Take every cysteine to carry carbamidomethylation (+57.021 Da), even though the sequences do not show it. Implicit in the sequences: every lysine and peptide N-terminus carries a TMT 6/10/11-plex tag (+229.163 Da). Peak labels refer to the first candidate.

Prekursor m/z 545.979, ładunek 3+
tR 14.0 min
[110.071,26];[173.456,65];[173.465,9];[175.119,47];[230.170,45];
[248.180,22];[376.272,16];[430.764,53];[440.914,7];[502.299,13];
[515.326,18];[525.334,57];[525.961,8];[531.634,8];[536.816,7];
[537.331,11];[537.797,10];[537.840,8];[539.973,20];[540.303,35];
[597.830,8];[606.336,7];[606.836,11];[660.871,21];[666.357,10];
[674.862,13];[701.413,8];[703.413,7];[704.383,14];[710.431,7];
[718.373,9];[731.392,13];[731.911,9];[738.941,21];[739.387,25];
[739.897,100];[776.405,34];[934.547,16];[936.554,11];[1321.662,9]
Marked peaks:
imm H: 110.071
y1+: 175.119
cleaved tag: 230.170
b4++: 430.764
precursor-H2O+++: 539.973
precursor-NH3+++: 540.303
b7++: 606.336
b8-NH3++: 666.357
b8++: 674.862
y6+: 776.405
Peptide candidates:
1) SKADYTSHLR (90%)
Elemental formula: C66[13C]8H120N18[15N]2O21 | Monoisotopic mass: 1634.9146 Da | Explained intensity: 35% | Bonds covered: 4 of 9 | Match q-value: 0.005 | Protein match: Stalled ribosome sensor GCN1 (GCN1, Q92616) | Protein positions: 2182-2191 | Organism: Homo sapiens | Observed mass: 1634.915 Da

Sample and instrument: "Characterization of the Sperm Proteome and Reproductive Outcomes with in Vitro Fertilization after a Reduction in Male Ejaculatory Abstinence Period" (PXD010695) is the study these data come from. Source organism: Homo sapiens. The sample was digested using trypsin. Mass spectrometer: Orbitrap Fusion. Fragmentation method: HCD.